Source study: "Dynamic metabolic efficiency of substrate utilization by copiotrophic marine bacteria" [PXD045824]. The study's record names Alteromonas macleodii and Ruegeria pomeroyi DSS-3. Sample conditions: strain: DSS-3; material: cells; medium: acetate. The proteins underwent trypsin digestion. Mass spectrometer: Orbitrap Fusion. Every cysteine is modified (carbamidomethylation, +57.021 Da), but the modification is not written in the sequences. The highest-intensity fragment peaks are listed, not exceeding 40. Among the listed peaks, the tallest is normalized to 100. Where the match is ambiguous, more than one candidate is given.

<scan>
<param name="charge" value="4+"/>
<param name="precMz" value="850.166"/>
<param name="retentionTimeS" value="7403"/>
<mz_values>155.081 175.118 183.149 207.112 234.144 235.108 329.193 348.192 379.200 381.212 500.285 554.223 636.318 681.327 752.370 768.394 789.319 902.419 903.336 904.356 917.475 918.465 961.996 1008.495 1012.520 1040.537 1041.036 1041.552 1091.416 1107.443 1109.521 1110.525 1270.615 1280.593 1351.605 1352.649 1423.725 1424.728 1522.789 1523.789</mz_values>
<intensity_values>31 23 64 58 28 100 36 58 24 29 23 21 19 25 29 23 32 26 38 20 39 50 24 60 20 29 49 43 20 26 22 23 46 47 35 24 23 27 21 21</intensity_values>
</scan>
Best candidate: APECTTENFGPIGTGPFVVTEFKPN[Deamidated]DVITMK - medium
Ion assignments: 379.200 -> y3+, 918.465 -> y8+, 1423.725 -> y12+, 1522.789 -> y13+, 961.996 -> y17++, 1012.520 -> y18++, 1041.036 -> y19++, 1109.521 -> y30+++, 789.319 -> b7+, 903.336 -> b8+, 1107.443 -> b10+, 1280.593 -> b24-NH3++, 1424.728 -> y12+ M+1, 1523.789 -> y13+ M+1